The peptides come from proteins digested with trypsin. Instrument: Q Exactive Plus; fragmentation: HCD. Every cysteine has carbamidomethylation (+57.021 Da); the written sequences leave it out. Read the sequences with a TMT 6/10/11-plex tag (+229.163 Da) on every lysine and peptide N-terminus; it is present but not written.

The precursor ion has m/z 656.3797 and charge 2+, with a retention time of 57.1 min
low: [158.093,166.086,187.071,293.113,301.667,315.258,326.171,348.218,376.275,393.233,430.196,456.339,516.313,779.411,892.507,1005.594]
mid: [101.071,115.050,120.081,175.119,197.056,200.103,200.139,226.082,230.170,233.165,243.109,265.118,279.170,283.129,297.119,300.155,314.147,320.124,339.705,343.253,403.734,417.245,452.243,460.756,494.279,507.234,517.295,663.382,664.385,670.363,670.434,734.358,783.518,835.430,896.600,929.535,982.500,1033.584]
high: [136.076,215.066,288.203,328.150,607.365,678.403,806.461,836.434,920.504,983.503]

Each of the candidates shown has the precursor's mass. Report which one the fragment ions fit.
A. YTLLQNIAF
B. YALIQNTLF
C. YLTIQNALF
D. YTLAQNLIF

The peptide is YTLAQNLIF (D). In terms of matched b and y ions, the counts are 4 for A, 4 for B, 5 for C and 9 for D.

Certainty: secure
Peaks accounted for: immonium Q 101.071, immonium F 120.081, immonium Y 136.076, y1 166.086, cleaved tag 230.170, y2 279.170, internal-AQN 314.147, b1 393.233, b2 494.279, b3 607.365, b4 678.403, b5 806.461, a6 892.507, b6 920.504, a7 1005.594, b7 1033.584